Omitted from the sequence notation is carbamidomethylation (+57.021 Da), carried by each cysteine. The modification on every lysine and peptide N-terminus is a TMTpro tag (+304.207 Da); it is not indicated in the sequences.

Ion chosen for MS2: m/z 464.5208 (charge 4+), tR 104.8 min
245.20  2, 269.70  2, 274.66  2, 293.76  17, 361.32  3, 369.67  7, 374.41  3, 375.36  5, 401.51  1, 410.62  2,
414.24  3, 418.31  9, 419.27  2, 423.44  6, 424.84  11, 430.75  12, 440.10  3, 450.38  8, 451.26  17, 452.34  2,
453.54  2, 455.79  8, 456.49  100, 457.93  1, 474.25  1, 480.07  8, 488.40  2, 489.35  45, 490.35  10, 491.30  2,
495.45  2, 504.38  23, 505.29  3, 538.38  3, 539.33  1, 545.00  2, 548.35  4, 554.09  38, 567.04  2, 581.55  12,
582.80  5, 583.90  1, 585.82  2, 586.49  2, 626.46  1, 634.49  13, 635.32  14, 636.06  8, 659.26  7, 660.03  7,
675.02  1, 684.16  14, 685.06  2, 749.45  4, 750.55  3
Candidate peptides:
- IAPYVAHNFSK 99%
PTMs: only the fixed ones | Elemental formula: C75[13C]14H137N17[15N]4O21 | Theoretical neutral mass: 1854.0649 Da | Backbone bonds with an ion: 8 of 10 | Protein: Pyruvate carboxylase, mitochondrial (PC, P11498) | Location: 590-600 | Measured neutral mass: 1854.054 Da | Stretches of unproven order: A6-N8
Fragment ions:
451.26 y1
538.38 y2
504.38 y6(2+)
554.09 y7(2+)
635.32 y8(2+)
684.16 y9(2+)
456.49 y9(3+)
480.07 y10(3+)
418.31 b1
489.35 b2
586.49 b3
293.76 b3(2+)
749.45 b4
424.84 b5(2+)
585.82 b8(2+)
419.27 b1 M+1
452.34 y1 M+1
490.35 b2 M+1
539.33 y2 M+1

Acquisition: Biological source: Homo sapiens. Sample details: strain: HEK293A; material: cells; extract: streptavidin pulldown of biotinylated proteins; multiplexed conditions: Galphaq(Q209L)-TurboID, Galphaq(wild type)-TurboID, TurboID-CaaX control. The protein sample was treated with trypsin for digestion. Peptides were fragmented with CID and the spectra were recorded on Orbitrap Fusion. Fragments were measured at unit resolution, so match them within 0.5 m/z.